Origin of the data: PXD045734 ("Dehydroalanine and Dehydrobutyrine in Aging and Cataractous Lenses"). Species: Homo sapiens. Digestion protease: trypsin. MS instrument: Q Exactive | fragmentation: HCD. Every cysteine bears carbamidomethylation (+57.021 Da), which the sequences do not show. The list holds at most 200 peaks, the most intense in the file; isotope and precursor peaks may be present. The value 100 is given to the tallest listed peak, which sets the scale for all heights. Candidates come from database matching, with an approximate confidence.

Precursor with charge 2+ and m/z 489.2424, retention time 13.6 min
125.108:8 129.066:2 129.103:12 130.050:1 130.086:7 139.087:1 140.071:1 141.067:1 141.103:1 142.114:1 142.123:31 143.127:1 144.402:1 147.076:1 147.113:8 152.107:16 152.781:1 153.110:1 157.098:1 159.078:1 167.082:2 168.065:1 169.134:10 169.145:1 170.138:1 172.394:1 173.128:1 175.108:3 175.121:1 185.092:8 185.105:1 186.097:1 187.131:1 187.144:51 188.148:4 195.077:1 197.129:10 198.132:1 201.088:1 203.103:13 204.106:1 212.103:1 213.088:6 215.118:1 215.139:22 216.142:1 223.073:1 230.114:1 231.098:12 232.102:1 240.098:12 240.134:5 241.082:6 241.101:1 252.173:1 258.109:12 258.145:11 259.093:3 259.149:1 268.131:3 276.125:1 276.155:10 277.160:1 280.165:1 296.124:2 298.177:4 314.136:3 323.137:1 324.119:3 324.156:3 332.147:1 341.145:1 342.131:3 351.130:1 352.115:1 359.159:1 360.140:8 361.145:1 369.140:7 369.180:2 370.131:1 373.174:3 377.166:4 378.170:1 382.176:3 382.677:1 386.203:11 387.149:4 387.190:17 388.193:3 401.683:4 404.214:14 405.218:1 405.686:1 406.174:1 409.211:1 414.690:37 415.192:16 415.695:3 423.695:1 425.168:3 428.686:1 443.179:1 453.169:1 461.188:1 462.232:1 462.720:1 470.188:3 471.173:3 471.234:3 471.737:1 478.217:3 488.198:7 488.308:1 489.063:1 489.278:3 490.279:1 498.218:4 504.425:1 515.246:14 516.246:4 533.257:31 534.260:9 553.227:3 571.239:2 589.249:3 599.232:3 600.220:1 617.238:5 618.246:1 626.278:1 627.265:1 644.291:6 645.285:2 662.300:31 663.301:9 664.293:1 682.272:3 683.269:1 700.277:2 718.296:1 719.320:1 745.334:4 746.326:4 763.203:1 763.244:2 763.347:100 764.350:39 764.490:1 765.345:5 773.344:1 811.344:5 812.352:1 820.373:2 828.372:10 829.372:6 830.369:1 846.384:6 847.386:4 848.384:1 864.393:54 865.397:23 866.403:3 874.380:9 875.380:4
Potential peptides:
* LTTEEQEK, very high, 99%
PTMs: none
Molecular formula: C40H68N10O18
Theoretical neutral mass: 976.4713 Da
Share of listed intensity explained: 69%
Bond coverage: 7 of 7
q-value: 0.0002
Species: Homo sapiens
Neutral mass: 976.470 Da
Peaks accounted for: y1-H2O 129.103, y1-NH3 130.086, y1 147.113, TT-CO internal 175.108, TT-H2O internal 185.092, TT-H2O internal 13C 186.097, a2 187.144, a2 13C 188.148, b2-H2O 197.129, b2-H2O 13C 198.132, TT internal 203.103, TT internal 13C 204.106, TE-H2O internal 213.088, b2 215.139, b2 13C 216.142, EQ-CO internal 230.114, TE internal 231.098, TE internal 13C 232.102, EQ-H2O internal 240.098, EE-H2O internal 241.082, EQ-H2O internal 13C 241.101, EQ internal 258.109, y2-H2O 258.145, EE internal 259.093, y2-H2O 13C 259.149, y2 276.155, y2 13C 277.160, b3-H2O 298.177, TTE-H2O internal 314.136, y5-NH3++ 323.137, TTE internal 332.147, TEE-H2O internal 342.131, TEE internal 360.140, TEE internal 13C 361.145, EEQ-H2O internal 369.140, y6-H2O++ 373.174, y6++ 382.176, y6++ 13C 382.677, y3-H2O 386.203, EEQ internal 387.149, y3-NH3 387.190, y3-NH3 13C 388.193, y3 404.214, y3 13C 405.218, y7-H2O++ 423.695, TTEE internal 461.188, TEEQ internal 488.198, y4-H2O 515.246, y4-H2O 13C 516.246, y4 533.257, y4 13C 534.260, y5-H2O 644.291, y5 662.300, y5 13C 663.301, y6-H2O 745.334, y6-NH3 746.326, y6 763.347, y6 13C 764.350, y7-H2O 846.384, y7-H2O 13C 847.386, y7-H2O 13C2 848.384, y7 864.393, y7 13C 865.397, y7 13C2 866.403